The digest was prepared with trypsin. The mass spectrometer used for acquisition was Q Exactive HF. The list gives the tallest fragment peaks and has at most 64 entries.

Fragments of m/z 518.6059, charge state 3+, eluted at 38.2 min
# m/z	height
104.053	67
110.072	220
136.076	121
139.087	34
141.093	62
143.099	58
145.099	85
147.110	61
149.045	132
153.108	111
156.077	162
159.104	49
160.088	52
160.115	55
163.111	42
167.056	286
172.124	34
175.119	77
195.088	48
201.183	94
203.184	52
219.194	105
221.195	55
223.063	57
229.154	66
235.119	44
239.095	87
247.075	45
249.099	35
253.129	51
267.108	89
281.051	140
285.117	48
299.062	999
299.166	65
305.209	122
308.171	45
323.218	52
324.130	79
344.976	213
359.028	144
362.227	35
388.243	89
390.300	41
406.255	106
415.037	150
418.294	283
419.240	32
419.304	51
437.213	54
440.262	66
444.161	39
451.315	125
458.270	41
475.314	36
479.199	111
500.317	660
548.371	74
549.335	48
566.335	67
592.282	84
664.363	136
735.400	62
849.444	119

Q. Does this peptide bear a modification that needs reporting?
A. Yes, specifically an iTRAQ 8-plex tag on the N-terminus.

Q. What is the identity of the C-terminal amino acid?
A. Histidine, i.e. H.

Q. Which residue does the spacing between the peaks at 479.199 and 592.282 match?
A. A residue mass of 113.084, that of leucine or isoleucine (L/I), matches the observed gap of 113.083.

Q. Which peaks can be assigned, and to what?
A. y1+ 156.08, y2+ 285.12, y4+ 479.20, y5+ 592.28, b1+ 418.29, b2+ 549.34, b3+ 664.36, b4+ 735.40, b5+ 849.44, y2-H2O+ 267.11, y8-NH3++ 437.21, a1+ 390.30, internal-IGH 308.17, internal-GHE 324.13, M immonium 104.05, H immonium 110.07, cleaved tag 305.21

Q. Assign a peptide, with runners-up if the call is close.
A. [+304.2054]-IMDANIIGHEH
Confidence: 99%

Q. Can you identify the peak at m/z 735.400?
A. The peak at m/z 735.400 is assigned to b4+, which represents the first 4 residues (IMDA), charge 1+.